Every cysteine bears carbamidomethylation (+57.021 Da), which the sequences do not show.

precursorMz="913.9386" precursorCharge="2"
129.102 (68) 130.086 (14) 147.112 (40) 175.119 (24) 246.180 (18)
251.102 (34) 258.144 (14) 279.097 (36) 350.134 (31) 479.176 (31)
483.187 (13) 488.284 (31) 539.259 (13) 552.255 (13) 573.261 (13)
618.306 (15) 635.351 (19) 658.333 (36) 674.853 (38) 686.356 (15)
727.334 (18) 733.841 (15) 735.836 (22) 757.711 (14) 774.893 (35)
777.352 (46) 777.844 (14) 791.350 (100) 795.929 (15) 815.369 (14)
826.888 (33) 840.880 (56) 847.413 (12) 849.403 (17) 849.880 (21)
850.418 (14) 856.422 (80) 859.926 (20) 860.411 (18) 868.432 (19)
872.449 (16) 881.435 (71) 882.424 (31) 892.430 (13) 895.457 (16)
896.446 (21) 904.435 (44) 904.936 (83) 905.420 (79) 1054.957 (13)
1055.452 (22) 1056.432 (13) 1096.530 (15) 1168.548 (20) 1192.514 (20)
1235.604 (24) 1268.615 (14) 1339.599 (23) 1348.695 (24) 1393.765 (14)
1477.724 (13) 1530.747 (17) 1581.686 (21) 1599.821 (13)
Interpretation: DYAELCFRHFGGQVK
Match confidence: 0.99
Molecular formula: C82H119N23O23S
Monoisotopic mass: 1825.8570 Da
Share of listed intensity explained: 57%
Bonds covered: 10 of 14
Order not shown by the fragments: C6-R8, G11-Q13
Fragment assignments: 791.350 b13++ | 904.936 precursor-H2O++ | 856.422 y14++ | 905.420 precursor-NH3++ | 129.102 y1-H2O+ | 840.880 b14++ | 147.112 y1+ | 674.853 y11++ | 279.097 b2+ | 774.893 y13++ | 251.102 a2+ | 350.134 b3+ | 479.176 b4+ | 488.284 y5+ | 1348.695 y11+ | 1235.604 y10+ | 1339.599 b10+ | 1055.452 b8+ | 1581.686 b13+ | 1192.514 b9+ | 635.351 y6+ | 246.180 y2+ | 1530.747 y13-H2O+ | 618.306 y10++ | 130.086 y1-NH3+ | 1477.724 y12+ | 847.413 y14-H2O++

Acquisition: Recorded for this sample: run type: standard. Fragmentation used: HCD. Source: synthetic peptides.